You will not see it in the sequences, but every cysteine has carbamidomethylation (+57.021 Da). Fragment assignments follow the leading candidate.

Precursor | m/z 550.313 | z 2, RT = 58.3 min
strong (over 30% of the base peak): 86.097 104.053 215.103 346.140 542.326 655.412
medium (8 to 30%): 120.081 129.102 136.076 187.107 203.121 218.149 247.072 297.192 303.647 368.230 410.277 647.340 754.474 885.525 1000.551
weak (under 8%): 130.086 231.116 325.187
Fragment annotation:
* 86.097 = immonium L/I
* 104.053 = immonium M
* 129.102 = y(1)-H2O
* 130.086 = y(1)-NH3
* 187.107 = a(2)
* 203.121 = int(MV-CO)
* 215.103 = b(2)
* 218.149 = y(2)
* 231.116 = int(MV)
* 247.072 = int(DM)
* 325.187 = int(LGGP)
* 346.140 = b(3)
* 410.277 = y(4)-H2O
* 542.326 = y(6)
* 655.412 = y(7)
* 754.474 = y(8)
* 885.525 = y(9)
* 1000.551 = y(10)
Likeliest peptide: VDMVLGGPIAK
Certainty: 99%
PTMs: none
Molecular formula: C49H86N12O14S
Intensity explained: 88%
Bonds covered: 6 of 10
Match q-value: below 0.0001
Protein match: Methionine aminopeptidase (map, A0AAX1K346)
Protein positions: 97-107
Residues the ladder does not order: G6-I9, A10-K11

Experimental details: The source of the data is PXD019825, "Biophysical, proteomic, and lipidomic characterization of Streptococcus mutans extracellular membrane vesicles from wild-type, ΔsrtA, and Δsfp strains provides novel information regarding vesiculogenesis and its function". Biological source: Streptococcus mutans serotype C. The protease here was trypsin. MS used: Q Exactive HF.